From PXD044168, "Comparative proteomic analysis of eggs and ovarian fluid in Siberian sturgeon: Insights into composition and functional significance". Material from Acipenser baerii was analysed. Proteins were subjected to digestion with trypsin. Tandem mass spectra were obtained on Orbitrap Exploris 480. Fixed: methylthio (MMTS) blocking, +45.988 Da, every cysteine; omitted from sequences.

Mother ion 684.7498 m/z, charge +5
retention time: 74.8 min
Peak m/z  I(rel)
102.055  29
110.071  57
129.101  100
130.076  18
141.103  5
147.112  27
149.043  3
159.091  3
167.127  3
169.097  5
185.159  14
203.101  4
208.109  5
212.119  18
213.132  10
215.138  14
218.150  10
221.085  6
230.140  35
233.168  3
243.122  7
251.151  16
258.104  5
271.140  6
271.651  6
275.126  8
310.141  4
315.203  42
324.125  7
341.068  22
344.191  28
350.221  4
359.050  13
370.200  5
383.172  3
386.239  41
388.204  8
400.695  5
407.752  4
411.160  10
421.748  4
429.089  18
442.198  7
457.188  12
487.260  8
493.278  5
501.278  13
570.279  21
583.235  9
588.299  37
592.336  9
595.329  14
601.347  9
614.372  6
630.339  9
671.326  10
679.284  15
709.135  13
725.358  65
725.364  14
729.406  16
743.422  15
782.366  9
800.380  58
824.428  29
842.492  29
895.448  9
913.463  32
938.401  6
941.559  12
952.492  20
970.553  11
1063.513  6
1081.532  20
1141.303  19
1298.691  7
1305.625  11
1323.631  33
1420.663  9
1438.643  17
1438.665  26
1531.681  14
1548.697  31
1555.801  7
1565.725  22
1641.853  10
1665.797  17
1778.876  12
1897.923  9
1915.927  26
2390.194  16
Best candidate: TKNPETEIVEILHHLVQN(deam)NQEQVHSDAPAK (leaning, 80%); something unlisted (doubtful, 20%)
Ions assigned:
102.055  immonium E
110.071  immonium H
141.103  int. AP-CO
147.112  y1
169.097  int. AP
212.119  b4-H2O^2
218.150  y2
251.151  int. LH
275.126  int. HH
315.203  y3
344.191  b3
350.221  int. HLV
386.239  y4
400.695  b7^2
411.160  int. HSDA
493.278  int. EILH
570.279  b5
588.299  y6
671.326  b6
725.358  y7
782.366  b7-H2O
800.380  b7
824.428  y8
895.448  b8-H2O
913.463  b8
952.492  y9
1063.513  y10-H2O
1081.532  y10
1305.625  y12-H2O
1323.631  y12
1420.663  y13-H2O
1438.665  y13
1548.697  y14-H2O
1641.853  b14
1665.797  y15
1778.876  y16
1897.923  y17-H2O
1915.927  y17
2390.194  y21-H2O